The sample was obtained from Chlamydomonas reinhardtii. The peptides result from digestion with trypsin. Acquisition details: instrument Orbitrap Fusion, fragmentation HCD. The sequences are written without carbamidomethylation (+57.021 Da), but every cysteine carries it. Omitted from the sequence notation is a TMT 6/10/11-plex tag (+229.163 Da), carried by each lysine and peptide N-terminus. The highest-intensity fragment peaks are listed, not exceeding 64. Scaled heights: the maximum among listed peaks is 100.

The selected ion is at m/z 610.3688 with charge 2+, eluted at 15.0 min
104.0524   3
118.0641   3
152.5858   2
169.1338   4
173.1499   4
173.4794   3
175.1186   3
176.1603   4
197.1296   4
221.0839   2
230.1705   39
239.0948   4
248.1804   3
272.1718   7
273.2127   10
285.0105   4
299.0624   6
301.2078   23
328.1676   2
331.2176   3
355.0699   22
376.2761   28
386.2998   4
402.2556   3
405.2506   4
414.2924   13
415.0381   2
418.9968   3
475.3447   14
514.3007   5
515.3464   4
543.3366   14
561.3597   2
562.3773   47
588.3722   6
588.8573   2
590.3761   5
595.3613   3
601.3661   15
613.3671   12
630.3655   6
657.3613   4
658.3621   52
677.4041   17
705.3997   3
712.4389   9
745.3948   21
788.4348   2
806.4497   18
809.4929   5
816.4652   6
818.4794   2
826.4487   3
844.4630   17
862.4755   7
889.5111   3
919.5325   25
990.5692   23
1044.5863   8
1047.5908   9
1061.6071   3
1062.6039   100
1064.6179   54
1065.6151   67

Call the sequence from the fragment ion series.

Neutral precursor mass: 1218.723 Da, from m/z 610.3688 at charge 2+.

y ions in order from the C-terminus, measured from water plus a proton (19.018):
y1 376.2761: +357.2583 = K(+229.16)
y2 475.3447: +99.0686 = V
y3 562.3773: +87.0326 = S
y4 677.4041: +115.0268 = D
y5 806.4497: +129.0456 = E
y6 919.5325: +113.0828 = L/I
What remains between the final y ion and the whole peptide (MH+)? 300.20 = A with the terminal +229.16

The b series goes from the N-terminus, and its starting value is a proton (1.007):
b1 301.2078: +300.2005 = A with the terminal +229.16
b2 414.2924: +113.0846 = L/I
b3 543.3366: +129.0442 = E
b4 658.3621: +115.0255 = D
b5 745.3948: +87.0327 = S
b6 844.4630: +99.0682 = V
Gap between the last b ion and the whole peptide (MH+, less water): 357.26 = K(+229.16)

The matched sequence, ALEDSVK, has a theoretical mass of 1218.723 Da. Note that the steps do not separate L from I.

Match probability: 0.99
What each peak is: 230.1705 is intact tag, 273.2127 is a1, 301.2078 is b1, 376.2761 is y1, 386.2998 is a2, 414.2924 is b2, 475.3447 is y2, 543.3366 is b3, 562.3773 is y3, 601.3661 is p-H2O 2+, 630.3655 is a4, 658.3621 is b4, 677.4041 is y4, 745.3948 is b5, 788.4348 is y5-H2O, 806.4497 is y5, 816.4652 is a6, 826.4487 is b6-H2O, 844.4630 is b6, 919.5325 is y6